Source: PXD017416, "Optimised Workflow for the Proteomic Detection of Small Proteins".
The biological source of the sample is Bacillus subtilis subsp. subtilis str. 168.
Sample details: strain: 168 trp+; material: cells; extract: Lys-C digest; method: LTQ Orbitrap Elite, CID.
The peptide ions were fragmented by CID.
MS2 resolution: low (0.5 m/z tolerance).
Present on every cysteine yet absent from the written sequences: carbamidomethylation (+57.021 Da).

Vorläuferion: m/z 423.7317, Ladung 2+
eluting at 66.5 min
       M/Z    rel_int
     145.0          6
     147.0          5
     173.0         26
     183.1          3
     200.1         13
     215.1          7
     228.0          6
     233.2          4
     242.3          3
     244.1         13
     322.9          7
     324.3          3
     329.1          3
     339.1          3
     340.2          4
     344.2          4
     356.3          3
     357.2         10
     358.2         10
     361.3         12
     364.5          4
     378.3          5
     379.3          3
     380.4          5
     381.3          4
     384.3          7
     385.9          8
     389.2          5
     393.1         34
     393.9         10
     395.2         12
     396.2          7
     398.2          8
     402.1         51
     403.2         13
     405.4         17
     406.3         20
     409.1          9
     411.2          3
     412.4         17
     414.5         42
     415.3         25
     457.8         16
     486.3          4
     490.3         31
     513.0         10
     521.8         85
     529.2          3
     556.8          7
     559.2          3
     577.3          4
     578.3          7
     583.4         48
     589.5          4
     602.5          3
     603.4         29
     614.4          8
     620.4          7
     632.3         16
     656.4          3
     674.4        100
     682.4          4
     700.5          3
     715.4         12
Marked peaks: y1 +K (147.0) | y3 +TL (361.3) | y4 +E (490.3) | y5 +L (603.4) | y6 +A (674.4) | b1 +[Carbamyl]-E (173.0) | b2 +A (244.1) | b3 +L (357.2) | b4 +E (486.3) | b6 +TL (700.5) | y2-18 (242.3) | y3-17 (344.2) | y6-18 (656.4) | b3-18 (339.1) | b6-18 (682.4) | precursor-18(2+) (414.5)
Peptide: [Carbamyl]-EALETLK
Confidence: 85%
Modified residues: carbamylation on the N-terminus; Bonds covered: 5 of 6; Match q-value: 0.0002; Protein match: Peroxide operon regulator (perR, P71086); Residues: 8-14; Measured neutral mass: 845.449 Da; Residues whose order the peaks leave open: T5-L6